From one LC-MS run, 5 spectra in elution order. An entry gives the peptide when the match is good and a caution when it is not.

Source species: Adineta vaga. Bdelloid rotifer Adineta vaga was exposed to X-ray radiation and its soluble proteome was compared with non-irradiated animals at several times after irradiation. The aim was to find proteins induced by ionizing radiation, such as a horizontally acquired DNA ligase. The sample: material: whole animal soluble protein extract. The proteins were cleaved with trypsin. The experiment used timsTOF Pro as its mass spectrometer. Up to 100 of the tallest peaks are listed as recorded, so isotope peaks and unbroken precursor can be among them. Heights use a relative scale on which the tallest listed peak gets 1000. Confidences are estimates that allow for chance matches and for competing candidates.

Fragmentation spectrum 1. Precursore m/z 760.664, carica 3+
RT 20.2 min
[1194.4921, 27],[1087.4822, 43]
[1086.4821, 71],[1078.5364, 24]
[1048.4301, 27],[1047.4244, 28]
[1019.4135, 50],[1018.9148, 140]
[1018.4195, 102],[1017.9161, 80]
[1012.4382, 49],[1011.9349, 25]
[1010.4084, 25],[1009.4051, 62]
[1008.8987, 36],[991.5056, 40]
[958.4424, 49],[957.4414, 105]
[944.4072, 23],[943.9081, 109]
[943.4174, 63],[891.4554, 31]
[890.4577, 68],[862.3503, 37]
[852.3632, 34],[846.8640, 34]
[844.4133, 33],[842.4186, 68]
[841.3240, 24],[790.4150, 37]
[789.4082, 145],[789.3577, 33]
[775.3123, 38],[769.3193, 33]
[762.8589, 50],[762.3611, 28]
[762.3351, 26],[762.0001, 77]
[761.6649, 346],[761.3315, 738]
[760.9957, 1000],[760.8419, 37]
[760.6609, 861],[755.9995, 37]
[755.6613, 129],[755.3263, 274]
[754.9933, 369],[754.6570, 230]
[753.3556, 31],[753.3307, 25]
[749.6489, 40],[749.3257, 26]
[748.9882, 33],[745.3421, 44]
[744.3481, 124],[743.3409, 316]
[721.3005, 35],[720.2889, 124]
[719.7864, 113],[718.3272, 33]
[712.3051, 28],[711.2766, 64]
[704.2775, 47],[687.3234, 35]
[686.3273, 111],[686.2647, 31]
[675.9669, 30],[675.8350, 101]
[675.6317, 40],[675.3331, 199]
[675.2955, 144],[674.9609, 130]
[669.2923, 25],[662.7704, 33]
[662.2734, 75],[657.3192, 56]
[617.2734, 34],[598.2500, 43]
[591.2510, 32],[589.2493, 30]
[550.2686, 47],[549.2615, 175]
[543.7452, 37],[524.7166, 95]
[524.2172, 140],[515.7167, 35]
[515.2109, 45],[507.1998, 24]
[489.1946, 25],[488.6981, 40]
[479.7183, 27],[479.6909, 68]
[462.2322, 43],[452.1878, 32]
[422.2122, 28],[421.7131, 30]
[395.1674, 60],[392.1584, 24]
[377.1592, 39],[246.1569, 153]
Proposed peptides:
* EQHGKDATSAFEDVGHSTDAR plus a sodium ion in place of a proton (+21.982 Da), site not determined 90%
From protein: Cytochrome b5 (EDS130_LOCUS34241, A0A815IVG9)
Marked peaks: y2 (246.1569), b3-H2O (377.1592), b3 (395.1674), y8 2+ (421.7131), y8 2+ 13C (422.2122), b4 (452.1878), y4 (462.2322), b9 2+ (488.6981), b10-H2O 2+ (515.2109), b10-H2O 2+ 13C (515.7167), b10 2+ (524.2172), b10 2+ 13C (524.7166), y10 2+ (543.7452), y5 (549.2615), y5 13C (550.2686), b11-NH3 2+ (589.2493), y11 2+ (617.2734), b12 2+ (662.2734), b12 2+ 13C (662.7704), y6-NH3 (669.2923), y6 (686.3273), b13-NH3 2+ (711.2766), b13 2+ (719.7864), b13 2+ 13C (720.2889), y7 (743.3409), y7 13C (744.3481), parent-H2O 3+ (754.6570), parent-NH3 3+ (754.9933), parent-NH3 3+ 13C (755.3263), parent-NH3 3+ 13C2 (755.6613), parent-NH3 3+ 13C3 (755.9995), b14 2+ (769.3193), y8 (842.4186), y18 2+ (943.4174), y9 (957.4414), y9 13C (958.4424), b19-H2O 2+ (1008.8987), b19-NH3 2+ (1009.4051), y19 2+ (1011.9349), y19 2+ 13C (1012.4382), b19 2+ (1017.9161), b19 2+ 13C (1018.4195), b19 2+ 13C2 (1018.9148), b19 2+ 13C3 (1019.4135), b10 (1047.4244), b10 13C (1048.4301), y10 (1086.4821), y10 13C (1087.4822), b11 (1194.4921)

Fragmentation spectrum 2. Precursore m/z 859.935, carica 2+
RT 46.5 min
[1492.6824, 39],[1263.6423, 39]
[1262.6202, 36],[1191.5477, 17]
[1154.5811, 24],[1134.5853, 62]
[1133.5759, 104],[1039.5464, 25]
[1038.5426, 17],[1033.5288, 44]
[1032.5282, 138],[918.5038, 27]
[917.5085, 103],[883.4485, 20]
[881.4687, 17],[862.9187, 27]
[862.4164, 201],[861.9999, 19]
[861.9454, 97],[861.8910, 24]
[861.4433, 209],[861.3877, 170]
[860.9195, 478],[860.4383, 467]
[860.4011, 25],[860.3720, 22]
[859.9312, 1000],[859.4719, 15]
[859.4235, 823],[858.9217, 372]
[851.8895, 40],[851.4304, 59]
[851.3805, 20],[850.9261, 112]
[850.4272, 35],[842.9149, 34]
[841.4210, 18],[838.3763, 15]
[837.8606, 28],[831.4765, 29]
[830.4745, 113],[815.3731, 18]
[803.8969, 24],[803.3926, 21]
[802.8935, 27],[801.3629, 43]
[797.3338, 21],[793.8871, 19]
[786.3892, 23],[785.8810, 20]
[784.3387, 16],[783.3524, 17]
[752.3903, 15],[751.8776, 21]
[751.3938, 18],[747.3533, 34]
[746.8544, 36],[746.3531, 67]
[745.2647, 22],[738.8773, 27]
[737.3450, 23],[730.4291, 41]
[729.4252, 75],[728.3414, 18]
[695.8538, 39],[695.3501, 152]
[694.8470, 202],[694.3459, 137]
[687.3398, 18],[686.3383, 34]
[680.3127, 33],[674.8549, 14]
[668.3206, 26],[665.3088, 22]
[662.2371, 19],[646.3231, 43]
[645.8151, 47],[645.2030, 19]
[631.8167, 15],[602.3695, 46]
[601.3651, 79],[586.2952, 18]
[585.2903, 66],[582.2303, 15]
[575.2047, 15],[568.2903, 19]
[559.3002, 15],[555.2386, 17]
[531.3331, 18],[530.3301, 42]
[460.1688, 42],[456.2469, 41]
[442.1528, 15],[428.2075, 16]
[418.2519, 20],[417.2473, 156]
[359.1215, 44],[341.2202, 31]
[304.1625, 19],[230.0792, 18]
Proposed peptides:
* SELPHDYSTLNALEK via the M+2 peak 40%
* something unlisted 60%
Marked peaks: y10-H2O 2+ (568.2903), y11 2+ (645.8151), y12 2+ (694.3459), y12 2+ 13C (694.8470), y12 2+ 13C2 (695.3501), y12 2+ 13C3 (695.8538), b14 2+ (785.8810), b14 2+ 13C (786.3892), parent-NH3 2+ (850.4272), parent-NH3 2+ 13C (850.9261), parent-NH3 2+ 13C2 (851.4304), parent 2+ (858.9217), parent 2+ 13C (859.4235), parent 2+ 13C2 (859.9312), parent 2+ 13C3 (860.4383), y9 (1038.5426), y9 13C (1039.5464)

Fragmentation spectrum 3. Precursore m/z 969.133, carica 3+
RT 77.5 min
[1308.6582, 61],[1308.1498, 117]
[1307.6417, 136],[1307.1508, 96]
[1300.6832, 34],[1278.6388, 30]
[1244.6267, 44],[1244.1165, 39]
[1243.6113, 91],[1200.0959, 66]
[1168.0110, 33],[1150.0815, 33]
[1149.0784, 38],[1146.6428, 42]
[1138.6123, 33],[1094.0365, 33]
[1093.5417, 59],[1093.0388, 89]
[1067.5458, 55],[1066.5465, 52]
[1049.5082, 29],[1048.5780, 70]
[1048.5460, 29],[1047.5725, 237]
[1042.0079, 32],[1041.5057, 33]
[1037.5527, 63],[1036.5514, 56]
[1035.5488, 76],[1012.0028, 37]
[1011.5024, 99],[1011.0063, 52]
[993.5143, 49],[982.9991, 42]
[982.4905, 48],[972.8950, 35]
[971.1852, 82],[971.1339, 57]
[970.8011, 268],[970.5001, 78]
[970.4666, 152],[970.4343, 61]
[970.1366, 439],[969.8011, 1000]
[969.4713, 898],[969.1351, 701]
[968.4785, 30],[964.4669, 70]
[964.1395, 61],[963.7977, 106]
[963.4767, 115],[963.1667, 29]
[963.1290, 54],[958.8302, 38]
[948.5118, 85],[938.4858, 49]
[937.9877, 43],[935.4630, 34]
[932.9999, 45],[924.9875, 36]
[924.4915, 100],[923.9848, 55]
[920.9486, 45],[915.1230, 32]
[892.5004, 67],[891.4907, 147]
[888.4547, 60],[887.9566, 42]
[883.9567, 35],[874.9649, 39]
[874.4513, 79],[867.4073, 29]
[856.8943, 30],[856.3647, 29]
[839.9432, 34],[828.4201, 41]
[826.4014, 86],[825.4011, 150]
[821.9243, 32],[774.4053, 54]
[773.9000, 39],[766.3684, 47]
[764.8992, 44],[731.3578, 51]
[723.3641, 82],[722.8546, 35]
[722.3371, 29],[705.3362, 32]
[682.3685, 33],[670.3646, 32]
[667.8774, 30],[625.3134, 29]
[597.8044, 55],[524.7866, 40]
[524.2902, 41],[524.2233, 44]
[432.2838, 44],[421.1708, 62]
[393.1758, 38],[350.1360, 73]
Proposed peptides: not identified

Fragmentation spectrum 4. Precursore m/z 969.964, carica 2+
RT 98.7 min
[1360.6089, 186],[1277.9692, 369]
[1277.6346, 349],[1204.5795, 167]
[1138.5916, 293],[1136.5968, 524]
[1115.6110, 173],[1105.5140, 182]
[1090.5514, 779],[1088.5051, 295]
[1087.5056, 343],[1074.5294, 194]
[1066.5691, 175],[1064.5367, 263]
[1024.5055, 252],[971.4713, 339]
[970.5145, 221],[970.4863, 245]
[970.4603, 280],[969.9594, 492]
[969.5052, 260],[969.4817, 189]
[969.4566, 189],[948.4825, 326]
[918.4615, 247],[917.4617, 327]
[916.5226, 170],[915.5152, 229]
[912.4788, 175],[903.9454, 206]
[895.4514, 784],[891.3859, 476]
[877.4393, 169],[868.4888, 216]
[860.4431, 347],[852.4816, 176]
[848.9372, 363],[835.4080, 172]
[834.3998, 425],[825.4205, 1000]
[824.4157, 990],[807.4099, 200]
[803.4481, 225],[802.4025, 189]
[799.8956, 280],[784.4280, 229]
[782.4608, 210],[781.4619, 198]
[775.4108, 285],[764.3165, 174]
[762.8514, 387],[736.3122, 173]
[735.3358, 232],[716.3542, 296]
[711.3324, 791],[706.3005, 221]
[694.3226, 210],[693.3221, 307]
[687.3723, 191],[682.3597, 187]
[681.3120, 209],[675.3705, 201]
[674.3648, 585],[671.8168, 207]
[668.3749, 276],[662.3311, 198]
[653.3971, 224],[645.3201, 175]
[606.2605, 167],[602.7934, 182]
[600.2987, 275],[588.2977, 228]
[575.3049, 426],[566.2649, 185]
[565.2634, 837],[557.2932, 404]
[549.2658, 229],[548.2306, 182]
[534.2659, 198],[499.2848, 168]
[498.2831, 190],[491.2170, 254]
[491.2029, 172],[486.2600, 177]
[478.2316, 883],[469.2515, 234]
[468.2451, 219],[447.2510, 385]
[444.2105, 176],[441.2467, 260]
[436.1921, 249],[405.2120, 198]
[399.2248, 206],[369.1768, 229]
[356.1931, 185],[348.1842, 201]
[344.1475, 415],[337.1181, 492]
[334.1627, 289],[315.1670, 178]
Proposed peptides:
* DDLFNTNATIVADLVSAC(cam) 90%
Theoretical neutral mass: 1937.9041 Da | Matched intensity: 17%
Marked peaks: y3 (337.1181), b3 (344.1475), y4 (436.1921), b4 (491.2170), y5 (549.2658), b6 (706.3005), y7 (735.3358), y8 (834.3998), y8 13C (835.4080), b8 (891.3859), parent 2+ (969.9594), parent 2+ 13C (970.4603), b10-H2O (1087.5056), b10-H2O 13C (1088.5051), b10 (1105.5140), b11 (1204.5795)

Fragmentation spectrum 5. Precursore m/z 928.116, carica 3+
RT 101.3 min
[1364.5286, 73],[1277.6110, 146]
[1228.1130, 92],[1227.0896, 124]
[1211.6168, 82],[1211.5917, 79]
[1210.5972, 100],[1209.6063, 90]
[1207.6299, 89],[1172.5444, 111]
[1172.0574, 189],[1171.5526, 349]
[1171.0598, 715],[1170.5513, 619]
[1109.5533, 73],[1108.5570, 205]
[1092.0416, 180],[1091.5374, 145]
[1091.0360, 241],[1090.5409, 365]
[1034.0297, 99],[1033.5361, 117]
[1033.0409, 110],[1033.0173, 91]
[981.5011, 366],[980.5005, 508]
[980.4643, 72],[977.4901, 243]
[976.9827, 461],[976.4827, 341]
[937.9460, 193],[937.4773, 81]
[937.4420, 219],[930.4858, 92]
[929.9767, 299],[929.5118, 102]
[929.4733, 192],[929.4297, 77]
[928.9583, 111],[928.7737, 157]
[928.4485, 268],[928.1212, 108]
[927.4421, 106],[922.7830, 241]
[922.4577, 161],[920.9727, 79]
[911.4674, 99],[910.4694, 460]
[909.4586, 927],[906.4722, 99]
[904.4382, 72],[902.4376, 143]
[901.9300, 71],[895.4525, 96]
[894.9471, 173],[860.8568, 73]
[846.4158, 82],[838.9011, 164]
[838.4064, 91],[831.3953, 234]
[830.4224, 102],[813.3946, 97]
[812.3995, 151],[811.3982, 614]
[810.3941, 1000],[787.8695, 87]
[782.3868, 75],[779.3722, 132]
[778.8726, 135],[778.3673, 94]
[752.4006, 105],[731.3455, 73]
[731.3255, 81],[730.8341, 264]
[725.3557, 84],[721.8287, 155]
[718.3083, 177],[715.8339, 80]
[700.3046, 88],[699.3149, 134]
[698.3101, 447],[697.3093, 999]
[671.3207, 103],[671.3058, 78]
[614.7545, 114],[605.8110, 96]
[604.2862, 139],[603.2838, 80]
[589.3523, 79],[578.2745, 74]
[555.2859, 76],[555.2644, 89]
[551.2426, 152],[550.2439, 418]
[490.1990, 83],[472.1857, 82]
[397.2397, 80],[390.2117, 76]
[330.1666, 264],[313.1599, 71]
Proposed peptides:
* LDTLC(cam)DLYETLTITQAVIFC(cam)NTR with a sodium ion in place of a proton (+21.982 Da); the site is not settled 90%
Marked peaks: b3 (330.1666), y3 (390.2117), int(DTLC(cam)) (490.1990), y4 (550.2439), y4 13C (551.2426), b5 (603.2838), y5 (697.3093), y5 13C (698.3101), y5 13C2 (699.3149), b6-H2O (700.3046), b6 (718.3083), y6 (810.3941), y6 13C (811.3982), y6 13C2 (812.3995), b7 (831.3953), y15 2+ (894.9471), y15 2+ 13C (895.4525), y7 (909.4586), y7 13C (910.4694), y7 13C2 (911.4674), parent-NH3 3+ (922.4577), parent 3+ (928.1212), parent 3+ 13C (928.4485), y16 2+ (976.4827), y16 2+ 13C (976.9827), y16 2+ 13C2 (977.4901), y8 (980.5005), y8 13C (981.5011), y17 2+ (1033.0173), y18 2+ (1090.5409), y18 2+ 13C (1091.0360), y18 2+ 13C2 (1091.5374), y18 2+ 13C3 (1092.0416), y9 (1108.5570), y9 13C (1109.5533), y19 2+ (1170.5513), y19 2+ 13C (1171.0598), y19 2+ 13C2 (1171.5526), y19 2+ 13C3 (1172.0574), y10 (1209.6063), y20 2+ (1227.0896), y21 2+ (1277.6110)